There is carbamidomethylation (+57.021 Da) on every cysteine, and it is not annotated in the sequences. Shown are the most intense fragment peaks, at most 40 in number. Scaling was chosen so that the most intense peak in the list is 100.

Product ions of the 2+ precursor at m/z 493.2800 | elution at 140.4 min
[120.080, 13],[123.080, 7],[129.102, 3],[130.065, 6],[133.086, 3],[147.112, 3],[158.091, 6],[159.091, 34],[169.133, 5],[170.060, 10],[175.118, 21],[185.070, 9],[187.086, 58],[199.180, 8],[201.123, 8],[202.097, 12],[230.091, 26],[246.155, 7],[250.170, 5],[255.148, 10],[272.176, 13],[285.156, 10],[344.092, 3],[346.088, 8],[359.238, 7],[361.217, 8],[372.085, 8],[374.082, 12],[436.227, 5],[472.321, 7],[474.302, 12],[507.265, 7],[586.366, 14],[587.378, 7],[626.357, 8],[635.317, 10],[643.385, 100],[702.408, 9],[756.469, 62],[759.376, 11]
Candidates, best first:
#1 (carb)-WLGNLLAR (confidence 99%)
Modifications: carbamylation on the N-terminus | Molecular formula: C45H72N14O11 | Calculated mass: 984.5505 Da | Precursor mass error: -5.1 ppm | Bonds covered: 7 of 7 | Taxon: Homo sapiens | Residues whose order the peaks leave open: none
Fragment matches:
[120.080, 13] ?,[123.080, 7] ?,[129.102, 3] ?,[130.065, 6] ?,[133.086, 3] ?,[147.112, 3] ?,[158.091, 6] y1-NH3,[159.091, 34] W immonium,[169.133, 5] ?,[170.060, 10] ?,[175.118, 21] y1,[185.070, 9] ?,[187.086, 58] ?,[199.180, 8] ?,[201.123, 8] ?,[202.097, 12] a1,[230.091, 26] b1,[246.155, 7] y2,[250.170, 5] ?,[255.148, 10] ?,[272.176, 13] ?,[285.156, 10] int(LGN),[344.092, 3] ?,[346.088, 8] ?,[359.238, 7] y3,[361.217, 8] ?,[372.085, 8] ?,[374.082, 12] ?,[436.227, 5] ?,[472.321, 7] y4,[474.302, 12] ?,[507.265, 7] ?,[586.366, 14] y5,[587.378, 7] ?,[626.357, 8] y6-NH3,[635.317, 10] ?,[643.385, 100] y6,[702.408, 9] ?,[756.469, 62] y7,[759.376, 11] ?

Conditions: Sample: Homo sapiens. Experimental condition: run type: fraction series; strain: HEK293; material: cells; dose: 1 mg peptide; fraction: 03. Enzyme used for proteolysis: trypsin. Peptide fragmentation: HCD.